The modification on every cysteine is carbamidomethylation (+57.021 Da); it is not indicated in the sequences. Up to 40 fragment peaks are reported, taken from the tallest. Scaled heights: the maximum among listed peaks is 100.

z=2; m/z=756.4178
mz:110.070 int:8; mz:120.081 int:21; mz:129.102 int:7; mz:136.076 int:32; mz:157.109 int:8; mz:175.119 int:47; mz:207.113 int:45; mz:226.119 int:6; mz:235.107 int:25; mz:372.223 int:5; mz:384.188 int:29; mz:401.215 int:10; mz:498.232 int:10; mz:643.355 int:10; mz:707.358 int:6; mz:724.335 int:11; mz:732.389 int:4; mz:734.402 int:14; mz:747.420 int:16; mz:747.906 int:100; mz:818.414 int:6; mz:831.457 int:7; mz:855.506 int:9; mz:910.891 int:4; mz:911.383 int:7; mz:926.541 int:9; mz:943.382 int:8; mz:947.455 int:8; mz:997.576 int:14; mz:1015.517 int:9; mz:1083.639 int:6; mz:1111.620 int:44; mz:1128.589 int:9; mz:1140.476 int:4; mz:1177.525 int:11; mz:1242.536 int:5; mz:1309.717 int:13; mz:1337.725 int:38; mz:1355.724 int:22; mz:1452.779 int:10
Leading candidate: RAGVLSTAVAANPER
Estimated probability: 0.99
Lower-ranked matches: nothing close
Modified residues: none
Theoretical neutral mass: 1510.8216 Da
Precursor mass error: -0.4 ppm
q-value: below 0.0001
From protein: Uncharacterized protein (SMACR_09397, A0A8S8ZFY6)
Location: 54-68
Precursor neutral mass: 1510.821 Da
Order not fixed by the main ion series: A2-V4, S6-V9, P13-E14
Interpreted peaks:
mz:110.070 int:8 [?]; mz:120.081 int:21 [?]; mz:129.102 int:7 [?]; mz:136.076 int:32 [?]; mz:157.109 int:8 [y1-H2O+]; mz:175.119 int:47 [y1+]; mz:207.113 int:45 [?]; mz:226.119 int:6 [?]; mz:235.107 int:25 [?]; mz:372.223 int:5 [?]; mz:384.188 int:29 [y3-NH3+]; mz:401.215 int:10 [y3+]; mz:498.232 int:10 [y4-NH3+]; mz:643.355 int:10 [?]; mz:707.358 int:6 [?]; mz:724.335 int:11 [?]; mz:732.389 int:4 [?]; mz:734.402 int:14 [?]; mz:747.420 int:16 [precursor-H2O++]; mz:747.906 int:100 [precursor-NH3++]; mz:818.414 int:6 [?]; mz:831.457 int:7 [?]; mz:855.506 int:9 [b9+]; mz:910.891 int:4 [?]; mz:911.383 int:7 [?]; mz:926.541 int:9 [b10+]; mz:943.382 int:8 [?]; mz:947.455 int:8 [?]; mz:997.576 int:14 [b11+]; mz:1015.517 int:9 [y10+]; mz:1083.639 int:6 [?]; mz:1111.620 int:44 [b12+]; mz:1128.589 int:9 [y11+]; mz:1140.476 int:4 [?]; mz:1177.525 int:11 [?]; mz:1242.536 int:5 [?]; mz:1309.717 int:13 [a14+]; mz:1337.725 int:38 [b14+]; mz:1355.724 int:22 [y14+]; mz:1452.779 int:10 [?]

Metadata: Sampled organism(s): Sordaria macrospora. Experimental condition: strain: R19027 (wild type); genotype: wild type; genome: PRJNA391581; material: mycelium; time: 7 days; medium: BMM liquid medium; method: trypsin digestion, pH 8. Protein digestion was performed with trypsin.